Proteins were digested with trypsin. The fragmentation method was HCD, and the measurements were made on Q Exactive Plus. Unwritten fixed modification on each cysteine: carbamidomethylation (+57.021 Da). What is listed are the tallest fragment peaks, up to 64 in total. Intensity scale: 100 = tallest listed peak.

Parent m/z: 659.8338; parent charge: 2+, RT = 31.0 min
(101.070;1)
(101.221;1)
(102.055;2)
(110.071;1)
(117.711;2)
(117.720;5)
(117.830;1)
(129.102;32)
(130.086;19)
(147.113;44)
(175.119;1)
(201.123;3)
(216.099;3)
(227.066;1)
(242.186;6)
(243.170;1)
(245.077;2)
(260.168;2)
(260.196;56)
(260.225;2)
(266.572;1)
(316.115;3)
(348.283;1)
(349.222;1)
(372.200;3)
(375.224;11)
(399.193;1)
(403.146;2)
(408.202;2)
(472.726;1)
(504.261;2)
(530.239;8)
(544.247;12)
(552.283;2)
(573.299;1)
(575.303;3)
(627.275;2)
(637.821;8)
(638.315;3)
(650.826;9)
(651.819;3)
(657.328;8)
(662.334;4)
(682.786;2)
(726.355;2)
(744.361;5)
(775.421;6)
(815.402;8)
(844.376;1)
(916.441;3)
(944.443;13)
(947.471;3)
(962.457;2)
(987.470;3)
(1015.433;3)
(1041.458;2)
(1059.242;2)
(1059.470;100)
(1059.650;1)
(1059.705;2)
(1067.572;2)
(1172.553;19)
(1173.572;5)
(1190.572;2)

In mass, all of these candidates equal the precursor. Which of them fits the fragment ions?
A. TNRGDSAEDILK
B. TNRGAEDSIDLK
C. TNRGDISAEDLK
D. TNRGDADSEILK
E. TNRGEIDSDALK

Choice C, TNRGDISAEDLK.

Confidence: 0.99
Assigned peaks: Imm-E = 102.055, y1-H2O+ = 129.102, y1-NH3+ = 130.086, y1+ = 147.113, int. IS = 201.123, b2+ = 216.099, int. ED-H2O = 227.066, y2-H2O+ = 242.186, y2-NH3+ = 243.170, int. ED = 245.077, y2+ = 260.196, int. AED = 316.115, b3+ = 372.200, y3+ = 375.224, b8-H2O++ = 399.193, int. SAED = 403.146, b8++ = 408.202, b9++ = 472.726, y4+ = 504.261, b10++ = 530.239, b5+ = 544.247, y10++ = 552.283, y5+ = 575.303, parent-H2O++ = 650.826, b6+ = 657.328, y6+ = 662.334, b7-H2O+ = 726.355, b7+ = 744.361, y7+ = 775.421, b8+ = 815.402, a9+ = 916.441, b9+ = 944.443, y9+ = 947.471, b10-H2O+ = 1041.458, b10+ = 1059.470, b11+ = 1172.553